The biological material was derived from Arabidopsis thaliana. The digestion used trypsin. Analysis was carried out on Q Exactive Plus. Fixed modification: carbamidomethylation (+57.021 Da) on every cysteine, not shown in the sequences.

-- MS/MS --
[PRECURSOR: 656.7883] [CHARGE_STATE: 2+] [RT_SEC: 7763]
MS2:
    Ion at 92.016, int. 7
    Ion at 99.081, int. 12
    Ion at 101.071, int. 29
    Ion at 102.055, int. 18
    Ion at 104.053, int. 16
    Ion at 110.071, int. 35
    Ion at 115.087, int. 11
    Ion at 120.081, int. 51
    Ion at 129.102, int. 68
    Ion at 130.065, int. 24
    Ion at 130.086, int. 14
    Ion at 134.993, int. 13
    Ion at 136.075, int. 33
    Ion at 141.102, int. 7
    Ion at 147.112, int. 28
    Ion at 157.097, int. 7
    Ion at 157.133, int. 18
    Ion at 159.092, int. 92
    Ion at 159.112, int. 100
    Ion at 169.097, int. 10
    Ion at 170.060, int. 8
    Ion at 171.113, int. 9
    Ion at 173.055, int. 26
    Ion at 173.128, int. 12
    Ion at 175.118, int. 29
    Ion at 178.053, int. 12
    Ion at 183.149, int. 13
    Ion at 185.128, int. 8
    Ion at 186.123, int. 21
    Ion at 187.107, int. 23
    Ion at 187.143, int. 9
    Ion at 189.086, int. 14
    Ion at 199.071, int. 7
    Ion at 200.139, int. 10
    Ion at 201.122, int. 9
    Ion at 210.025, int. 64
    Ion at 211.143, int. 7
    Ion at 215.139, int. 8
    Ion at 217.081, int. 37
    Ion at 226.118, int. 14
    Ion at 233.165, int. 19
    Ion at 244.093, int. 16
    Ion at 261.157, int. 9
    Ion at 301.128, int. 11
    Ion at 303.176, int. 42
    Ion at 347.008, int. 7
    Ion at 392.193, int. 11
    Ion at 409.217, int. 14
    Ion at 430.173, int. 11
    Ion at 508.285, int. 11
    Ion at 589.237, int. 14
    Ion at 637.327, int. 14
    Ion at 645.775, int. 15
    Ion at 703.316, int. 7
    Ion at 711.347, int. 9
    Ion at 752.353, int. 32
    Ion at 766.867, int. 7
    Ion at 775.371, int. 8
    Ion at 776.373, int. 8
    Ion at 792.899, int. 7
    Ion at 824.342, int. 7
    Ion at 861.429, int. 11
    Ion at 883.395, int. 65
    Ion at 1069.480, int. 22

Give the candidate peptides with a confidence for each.
DGAWMDEVFSR
Assignment confidence: firm

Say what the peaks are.
102.055  immonium E
104.053  immonium M
120.081  immonium F
159.092  immonium W
173.055  b(2)
175.118  y(1)
244.093  b(3)
392.193  y(3)-NH3
409.217  y(3)
430.173  b(4)
508.285  y(4)
637.327  y(5)
752.353  y(6)
883.395  y(7)
1069.480  y(8)

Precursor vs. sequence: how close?
With a calculated m/z of 656.7850, the error comes to +5.1 ppm.

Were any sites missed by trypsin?
None present.